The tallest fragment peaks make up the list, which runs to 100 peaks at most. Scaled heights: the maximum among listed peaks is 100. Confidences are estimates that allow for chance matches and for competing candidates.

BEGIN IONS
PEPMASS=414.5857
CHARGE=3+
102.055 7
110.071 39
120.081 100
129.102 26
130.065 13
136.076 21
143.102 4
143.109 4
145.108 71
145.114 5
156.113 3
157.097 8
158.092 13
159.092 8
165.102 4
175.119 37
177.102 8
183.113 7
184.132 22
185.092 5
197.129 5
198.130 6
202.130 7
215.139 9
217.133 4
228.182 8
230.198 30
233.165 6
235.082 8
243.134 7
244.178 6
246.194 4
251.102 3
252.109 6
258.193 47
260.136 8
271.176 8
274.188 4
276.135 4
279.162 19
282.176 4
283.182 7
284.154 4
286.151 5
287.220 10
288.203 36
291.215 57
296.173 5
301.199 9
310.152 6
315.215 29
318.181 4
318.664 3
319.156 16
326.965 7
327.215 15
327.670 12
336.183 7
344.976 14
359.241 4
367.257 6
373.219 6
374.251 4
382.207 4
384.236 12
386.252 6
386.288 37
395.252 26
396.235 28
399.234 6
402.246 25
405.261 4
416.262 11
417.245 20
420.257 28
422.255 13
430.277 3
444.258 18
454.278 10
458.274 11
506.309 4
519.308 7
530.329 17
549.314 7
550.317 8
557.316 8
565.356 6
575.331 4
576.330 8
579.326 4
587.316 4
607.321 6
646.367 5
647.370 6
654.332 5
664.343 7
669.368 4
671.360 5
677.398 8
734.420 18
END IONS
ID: (itraq4)-LHLGFIEIR
Assignment confidence: 99%
Modifications: an iTRAQ 4-plex tag on the N-terminus; Monoisotopic mass: 1240.7414 Da; Mass error: -4.9 ppm; Share of listed intensity explained: 40%; Cleavages seen: 8 of 8; Protein: Putative RNA-binding protein Luc7-like 2 (Luc7l2, Q7TNC4); Precursor neutral mass: 1240.735 Da
Annotation: 120.081 = F immonium, 145.108 = cleaved tag, 258.193 = b1, 110.071 = H immonium, 175.119 = y1, 288.203 = y2, 230.198 = a1, 395.252 = b2, 417.245 = y3, 734.420 = y6, 530.329 = y4, 158.092 = y1-NH3, 271.176 = y2-NH3, 677.398 = y5, 283.182 = b4^2, 102.055 = E immonium, 399.234 = y3-H2O, 565.356 = b4, 198.130 = b2^2, 367.257 = a2, 318.181 = internal-LGF

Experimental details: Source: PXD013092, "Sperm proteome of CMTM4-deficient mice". Species: Mus musculus. Sample conditions: material: sperm; itraq mix: Cmtm4 knockout and wild type. Peptides were produced with trypsin as the protease. Instrument: Q Exactive.